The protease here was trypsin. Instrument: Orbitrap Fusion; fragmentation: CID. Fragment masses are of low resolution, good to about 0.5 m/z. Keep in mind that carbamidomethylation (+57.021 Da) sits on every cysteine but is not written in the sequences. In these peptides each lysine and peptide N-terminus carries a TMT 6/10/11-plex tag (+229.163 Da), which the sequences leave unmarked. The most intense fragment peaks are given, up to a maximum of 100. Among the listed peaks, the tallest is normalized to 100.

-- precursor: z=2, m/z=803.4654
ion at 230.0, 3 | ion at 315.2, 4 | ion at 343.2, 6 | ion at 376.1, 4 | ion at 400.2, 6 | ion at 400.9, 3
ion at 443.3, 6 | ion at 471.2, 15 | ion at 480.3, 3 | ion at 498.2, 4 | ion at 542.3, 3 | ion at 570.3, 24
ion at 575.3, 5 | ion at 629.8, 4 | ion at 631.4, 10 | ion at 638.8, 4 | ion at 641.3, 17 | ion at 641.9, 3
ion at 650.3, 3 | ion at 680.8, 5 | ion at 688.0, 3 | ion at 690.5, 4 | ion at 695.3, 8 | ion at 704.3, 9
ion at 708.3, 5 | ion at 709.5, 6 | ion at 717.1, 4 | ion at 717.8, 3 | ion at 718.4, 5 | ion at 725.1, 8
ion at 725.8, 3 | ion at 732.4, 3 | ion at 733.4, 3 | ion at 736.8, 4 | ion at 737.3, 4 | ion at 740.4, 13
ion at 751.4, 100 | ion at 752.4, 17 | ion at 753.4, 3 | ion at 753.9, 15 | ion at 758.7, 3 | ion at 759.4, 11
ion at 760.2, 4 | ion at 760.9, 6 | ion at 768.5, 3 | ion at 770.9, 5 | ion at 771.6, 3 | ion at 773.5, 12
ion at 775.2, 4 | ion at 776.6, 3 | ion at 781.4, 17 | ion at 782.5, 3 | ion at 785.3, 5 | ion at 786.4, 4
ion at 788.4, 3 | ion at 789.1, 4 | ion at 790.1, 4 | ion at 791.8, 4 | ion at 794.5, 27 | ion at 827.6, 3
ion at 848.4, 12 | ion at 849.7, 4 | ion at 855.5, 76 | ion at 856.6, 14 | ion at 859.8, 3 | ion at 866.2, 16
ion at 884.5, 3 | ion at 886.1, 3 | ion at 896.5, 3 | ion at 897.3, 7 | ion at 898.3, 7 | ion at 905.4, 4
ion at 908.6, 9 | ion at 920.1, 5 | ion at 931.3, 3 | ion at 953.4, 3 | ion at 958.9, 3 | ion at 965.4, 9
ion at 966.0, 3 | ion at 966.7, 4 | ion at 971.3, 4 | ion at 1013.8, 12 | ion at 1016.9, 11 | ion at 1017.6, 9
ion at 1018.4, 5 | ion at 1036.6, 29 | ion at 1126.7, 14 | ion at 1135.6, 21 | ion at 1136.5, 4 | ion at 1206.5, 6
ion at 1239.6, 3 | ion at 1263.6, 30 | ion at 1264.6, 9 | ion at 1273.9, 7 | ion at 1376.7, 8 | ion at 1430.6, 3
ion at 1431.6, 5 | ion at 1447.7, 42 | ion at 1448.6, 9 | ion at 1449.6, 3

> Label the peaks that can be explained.
480.3 y_4 | 650.3 y_6 +GI | 751.4 y_7 +T | 376.1 y_7 2+ | 965.4 y_9 +VD | 1036.6 y_10 +A | 1135.6 y_11 +V | 1206.5 y_12 +A | 1263.6 y_13 +G | 343.2 b_1 +L | 400.2 b_2 +G | 471.2 b_3 +A | 570.3 b_4 +V | 641.3 b_5 +A | 740.4 b_6 +V | 855.5 b_7 +D | 1126.7 b_10 +TGI | 575.3 y_5-H2O | 733.4 y_7-H2O | 848.4 y_8-H2O | 443.3 a_3 | 542.3 a_4 | 794.5 precursor-H2O 2+ | 752.4 y_7 M+1 | 856.6 b_7 M+1 | 1136.5 y_11 M+1 | 1264.6 y_13 M+1

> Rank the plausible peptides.
LGAVAVDTGIFTGR (confidence 99%)

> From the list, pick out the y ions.
y4, y6, y7, y9, y10, y11, y12 and y13.

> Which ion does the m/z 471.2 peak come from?
The ion observed at m/z 471.2 is b_3. It represents the first 3 residues (LGA), charge 1+.